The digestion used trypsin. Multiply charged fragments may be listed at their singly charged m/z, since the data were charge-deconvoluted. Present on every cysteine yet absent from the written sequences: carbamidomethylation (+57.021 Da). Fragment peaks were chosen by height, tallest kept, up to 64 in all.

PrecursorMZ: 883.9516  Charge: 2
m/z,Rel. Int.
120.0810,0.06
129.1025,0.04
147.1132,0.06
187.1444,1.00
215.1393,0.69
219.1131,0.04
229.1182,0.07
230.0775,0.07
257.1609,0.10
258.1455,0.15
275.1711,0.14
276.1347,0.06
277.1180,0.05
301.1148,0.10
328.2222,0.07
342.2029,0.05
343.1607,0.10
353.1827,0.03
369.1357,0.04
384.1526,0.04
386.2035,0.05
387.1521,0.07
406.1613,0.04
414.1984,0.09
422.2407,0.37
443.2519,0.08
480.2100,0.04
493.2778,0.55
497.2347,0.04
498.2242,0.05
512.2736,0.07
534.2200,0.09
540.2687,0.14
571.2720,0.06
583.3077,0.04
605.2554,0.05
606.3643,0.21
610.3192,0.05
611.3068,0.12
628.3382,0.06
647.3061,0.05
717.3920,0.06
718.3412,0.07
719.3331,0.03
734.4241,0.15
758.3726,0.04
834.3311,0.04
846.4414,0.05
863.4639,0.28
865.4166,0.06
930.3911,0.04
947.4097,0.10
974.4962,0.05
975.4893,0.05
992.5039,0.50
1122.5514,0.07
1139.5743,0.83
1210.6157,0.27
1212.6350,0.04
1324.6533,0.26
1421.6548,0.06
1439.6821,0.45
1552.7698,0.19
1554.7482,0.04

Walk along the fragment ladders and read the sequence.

The precursor has m/z 883.9516 and charge 2+, which gives a neutral mass of 1765.889 Da.

Start at 19.018 (water plus a proton) and follow the y series from the C-terminus:
y1 147.1132: +128.0954 = K
y2 275.1711: +128.0579 = Q
y3 422.2407: +147.0696 = F
y4 493.2778: +71.0371 = A
y5 606.3643: +113.0865 = L/I
y6 734.4241: +128.0598 = Q
y7 863.4639: +129.0398 = E
y8 992.5039: +129.0400 = E
y9 1139.5743: +147.0704 = F
y10 1210.6157: +71.0414 = A
y11 1324.6533: +114.0376 = N
y12 1439.6821: +115.0288 = D
y13 1552.7698: +113.0877 = L/I
What is left from the last y ion to MH+: 214.13 = a gap that fits L/I + T (order open)

From the N-terminus, the b series, with one proton (1.007) as its origin:
b2 215.1393: +214.1320 = a gap that fits L/I + T (order open)
b3 328.2222: +113.0829 = L/I
b4 443.2519: +115.0297 = D
b6 628.3382: +185.0863 = a gap that fits A + N, or G + Q (order open)

Putting the steps together: (214.1320 Da)LDNAFEEQLAFQK. This is not a full sequence. Read L as L or I.

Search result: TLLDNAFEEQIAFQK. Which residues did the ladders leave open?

Gap 214.1320 -> TL (214.132)
Total: 1765.889 Da calculated, 1765.889 Da from the precursor.

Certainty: near certain
Marked peaks: 120.08 = immonium F, 129.10 = y1-H2O, 147.11 = y1, 187.14 = a2, 215.14 = b2, 219.11 = int(AF), 229.12 = int(LD), 230.08 = int(DN), 257.16 = y2-H2O, 258.15 = y2-NH3, 275.17 = y2, 276.13 = int(FQ), 277.12 = int(FE), 301.11 = int(DNA), 328.22 = b3, 342.20 = int(LLD), 343.16 = int(LDN), 387.15 = int(EEQ), 406.16 = int(FEE), 414.20 = int(LDNA), 422.24 = y3, 443.25 = b4, 493.28 = y4, 534.22 = int(FEEQ), 540.27 = b5-NH3, 606.36 = y5, 610.32 = b6-H2O, 611.31 = b6-NH3, 628.34 = b6, 717.39 = y6-NH3, 734.42 = y6, 758.37 = b7-NH3, 846.44 = y7-NH3, 863.46 = y7, 974.50 = y8-H2O, 975.49 = y8-NH3, 992.50 = y8, 1122.55 = y9-NH3, 1139.57 = y9, 1210.62 = y10, 1324.65 = y11, 1421.65 = y12-H2O, 1439.68 = y12, 1552.77 = y13